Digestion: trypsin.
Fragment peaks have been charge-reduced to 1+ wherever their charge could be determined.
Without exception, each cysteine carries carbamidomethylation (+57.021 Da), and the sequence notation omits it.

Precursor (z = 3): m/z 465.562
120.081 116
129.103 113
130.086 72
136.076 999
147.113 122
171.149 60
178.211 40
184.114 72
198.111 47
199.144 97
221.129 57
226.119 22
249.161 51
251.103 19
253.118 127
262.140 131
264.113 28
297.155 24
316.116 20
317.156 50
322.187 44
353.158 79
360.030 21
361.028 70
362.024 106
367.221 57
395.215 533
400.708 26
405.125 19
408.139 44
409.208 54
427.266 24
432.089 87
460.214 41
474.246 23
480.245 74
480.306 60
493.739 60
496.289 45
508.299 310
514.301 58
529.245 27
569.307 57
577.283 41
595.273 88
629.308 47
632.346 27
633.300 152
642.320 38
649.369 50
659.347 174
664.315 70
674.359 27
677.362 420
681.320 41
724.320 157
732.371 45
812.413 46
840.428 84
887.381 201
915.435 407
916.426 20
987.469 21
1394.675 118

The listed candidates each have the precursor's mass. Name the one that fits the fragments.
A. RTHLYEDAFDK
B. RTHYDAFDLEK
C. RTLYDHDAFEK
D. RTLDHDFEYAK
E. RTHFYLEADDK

(A)

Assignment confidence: 99%
Explained peaks:
147.113 → y1
262.140 → y2
409.208 → y3
480.245 → y4
595.273 → y5
724.320 → y6
887.381 → y7
395.215 → b3
198.111 → b3++
508.299 → b4
400.708 → b6++
915.435 → b7
493.739 → b8++
129.103 → y1-H2O
130.086 → y1-NH3
367.221 → a3
480.306 → a4
1394.675 → precursor
316.116 → EDA internal
408.139 → YED internal
120.081 → imm(F)
136.076 → imm(Y)